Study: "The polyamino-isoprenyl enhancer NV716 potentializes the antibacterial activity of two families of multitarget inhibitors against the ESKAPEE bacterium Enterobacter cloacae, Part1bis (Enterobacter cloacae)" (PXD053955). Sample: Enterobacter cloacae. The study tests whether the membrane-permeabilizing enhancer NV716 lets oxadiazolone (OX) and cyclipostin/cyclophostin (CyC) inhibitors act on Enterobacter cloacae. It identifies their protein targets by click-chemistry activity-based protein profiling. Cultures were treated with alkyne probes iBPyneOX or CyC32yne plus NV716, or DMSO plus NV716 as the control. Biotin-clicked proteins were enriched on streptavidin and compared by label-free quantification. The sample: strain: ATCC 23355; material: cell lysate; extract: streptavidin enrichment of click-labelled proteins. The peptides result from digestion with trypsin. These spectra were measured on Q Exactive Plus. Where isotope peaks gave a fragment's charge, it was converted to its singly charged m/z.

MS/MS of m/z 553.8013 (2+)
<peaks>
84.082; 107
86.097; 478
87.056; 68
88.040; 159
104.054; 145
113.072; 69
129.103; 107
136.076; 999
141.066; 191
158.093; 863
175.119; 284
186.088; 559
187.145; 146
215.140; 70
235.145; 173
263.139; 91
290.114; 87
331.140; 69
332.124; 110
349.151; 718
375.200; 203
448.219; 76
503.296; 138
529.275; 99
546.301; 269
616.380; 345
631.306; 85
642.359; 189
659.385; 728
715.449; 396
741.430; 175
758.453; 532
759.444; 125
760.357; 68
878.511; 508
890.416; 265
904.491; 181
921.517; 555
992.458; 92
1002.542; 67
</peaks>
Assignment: NAYVIK[+43.0058]AER 90%
Mods: carbamylation on K6 | Calculated monoisotopic mass: 1105.5880 Da | Explained intensity: 70% | Order taken from the database: N1-A2, A7-E8
Assigned peaks: 136.076: immonium Y, 158.093: a2, 659.385: y5, 349.151: b3, 186.088: b2, 921.517: y7, 758.453: y6, 86.097: immonium L/I, 175.119: y1, 546.301: y4, 375.200: y3, 642.359: y5-NH3, 904.491: y7-NH3, 741.430: y6-NH3, 235.145: internal YV-CO, 332.124: b3-NH3, 529.275: y4-NH3, 263.139: internal YV, 448.219: b4, 331.140: b3-H2O, 87.056: a1